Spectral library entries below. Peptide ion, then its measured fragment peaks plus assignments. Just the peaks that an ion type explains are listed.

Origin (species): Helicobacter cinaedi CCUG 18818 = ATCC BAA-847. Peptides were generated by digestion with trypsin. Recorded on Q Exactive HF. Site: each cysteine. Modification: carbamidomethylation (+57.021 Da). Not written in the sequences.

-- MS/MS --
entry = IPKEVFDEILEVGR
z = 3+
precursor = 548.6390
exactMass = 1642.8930
mass/charge,I,label
120.081,16,immonium F
158.093,7,y1-NH3
175.119,14,y1
215.114,8,y2-NH3
215.139,10,internal EI-CO
226.155,7,internal PK
232.141,9,y2
243.134,12,internal EI
314.182,8,y3-NH3
331.208,37,y3
355.197,5,internal PKE
442.243,7,y4-H2O
443.229,6,y4-NH3
454.266,5,internal PKEV
457.231,5,y8-NH3++
460.252,60,y4
556.307,4,y5-NH3
567.352,4,b5
573.335,100,y5
686.421,16,y6
815.461,7,y7
829.449,10,b7
930.488,11,y8
958.489,32,b8
1071.574,7,b9
1077.556,5,y9
1305.671,5,y11
Confidence in the match: 99%

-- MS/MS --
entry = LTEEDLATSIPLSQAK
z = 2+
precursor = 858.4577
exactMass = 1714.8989
mass/charge,I,label
187.144,7,a2
197.128,13,b2-H2O
201.123,14,y2-NH3
213.087,4,internal TE-H2O
215.139,7,b2
218.150,5,y2
231.097,11,internal TE
241.081,5,internal EE-H2O
259.092,4,internal EE
298.176,5,internal SIP
326.172,10,b3-H2O
356.109,8,internal EED-H2O
360.139,5,internal TEE
374.119,7,internal EED
426.235,7,internal PLSQ
433.241,18,y4
475.166,10,internal TEED
497.272,9,internal PLSQA
570.238,9,b5-H2O
588.250,11,b5
625.370,5,y6-H2O
643.378,100,y6
756.464,10,y7
843.497,18,y8
944.542,35,y9
997.564,4,y10-H2O
1015.578,30,y10
1128.663,8,y11
1243.693,8,y12
Confidence in the match: 99%

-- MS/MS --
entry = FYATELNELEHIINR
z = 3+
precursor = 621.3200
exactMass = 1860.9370
mass/charge,I,label
102.055,4,immonium E
110.072,4,immonium H
120.081,96,immonium F
136.076,97,immonium Y
155.082,10,internal AT-H2O
173.092,7,internal AT
175.120,11,y1
203.103,7,internal TE-CO
215.139,7,internal EL-CO
228.134,4,internal LN
231.097,14,internal TE
243.133,5,internal EL
244.092,7,internal NE
283.144,100,a2
289.161,15,y2
302.134,9,internal ATE
311.139,27,b2
326.697,5,y5++
357.177,9,internal ELN
402.246,24,y3
503.278,5,y8-H2O++
515.330,20,y4
569.307,11,y9++
625.846,14,y10++
652.389,43,y5
681.360,7,y11-H2O++
740.893,10,y12++
776.410,13,y13++
781.431,33,y6
894.515,31,y7
1005.550,6,y8-H2O
1023.557,22,y8
1120.581,6,y9-NH3
1137.602,38,y9
1250.684,11,y10
Confidence in the match: 99%